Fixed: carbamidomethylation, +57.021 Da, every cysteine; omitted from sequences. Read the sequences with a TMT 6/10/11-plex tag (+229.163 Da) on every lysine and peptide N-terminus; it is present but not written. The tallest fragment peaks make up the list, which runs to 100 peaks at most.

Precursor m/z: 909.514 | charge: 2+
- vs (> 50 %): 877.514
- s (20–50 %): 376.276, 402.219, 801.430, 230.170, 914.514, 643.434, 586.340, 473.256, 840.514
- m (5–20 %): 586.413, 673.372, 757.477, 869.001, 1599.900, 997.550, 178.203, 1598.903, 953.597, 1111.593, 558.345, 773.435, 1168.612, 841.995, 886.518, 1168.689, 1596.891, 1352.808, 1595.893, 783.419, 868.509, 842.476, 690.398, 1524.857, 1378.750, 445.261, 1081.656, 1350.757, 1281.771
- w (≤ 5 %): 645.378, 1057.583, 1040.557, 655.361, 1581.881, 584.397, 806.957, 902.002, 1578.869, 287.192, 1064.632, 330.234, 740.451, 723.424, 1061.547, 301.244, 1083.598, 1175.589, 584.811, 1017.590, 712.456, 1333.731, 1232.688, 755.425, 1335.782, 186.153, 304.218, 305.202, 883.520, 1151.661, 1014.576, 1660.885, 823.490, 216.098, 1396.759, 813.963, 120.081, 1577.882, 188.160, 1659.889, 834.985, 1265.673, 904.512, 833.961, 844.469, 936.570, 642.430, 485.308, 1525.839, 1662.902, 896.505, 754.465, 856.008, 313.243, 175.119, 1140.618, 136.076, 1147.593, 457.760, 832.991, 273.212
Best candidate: GDALSQLM(+15.99)NGPIK
Estimated probability: 99%
Other candidates: none in contention
Mods: oxidation on M8 | Molecular formula: C73[13C]8H138N18[15N]2O24S | Backbone bonds with an ion: 11 of 12 | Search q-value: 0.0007 | Protein: Retinoid-inducible serine carboxypeptidase (Scpep1, Q920A5) | Location: 306-318 | Order not fixed by the main ion series: P11-I12
Peak annotations:
ion	m/z
p-64(2+)	877.514
y1	376.276
b2	402.219
b6	801.430
tag ion	230.170
b7	914.514
y4	643.434
b4	586.340
b3	473.256
y6-64	840.514
y3	586.413
b5	673.372
y5	757.477
b8-64	997.550
y7-64	953.597
b9-64	1111.593
a4	558.345
a6	773.435
b10-64	1168.612
a7	886.518
y9-64	1168.689
y11-64	1352.808
b6-18	783.419
b12-64	1378.750
a3	445.261
y8-64	1081.656
y10-64	1281.771
a5	645.378
b5-18	655.361
b1	287.192
y5-17	740.451
b8	1061.547
b9	1175.589
y7	1017.590
y9	1232.688
b11-64	1265.673
y6	904.512
b7-18	896.505
a9	1147.593

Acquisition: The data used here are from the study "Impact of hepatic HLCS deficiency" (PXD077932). The sample under study is from Mus musculus. Sample conditions: run type: fraction series; material: liver; genotype: Hlcs floxed; time: 24 h fasted; tmt mix: eGFP-injected control and iCre-injected Hlcs liver knockout; fraction: 7. Protein cleavage by trypsin. Setup: Orbitrap Fusion Lumos, HCD.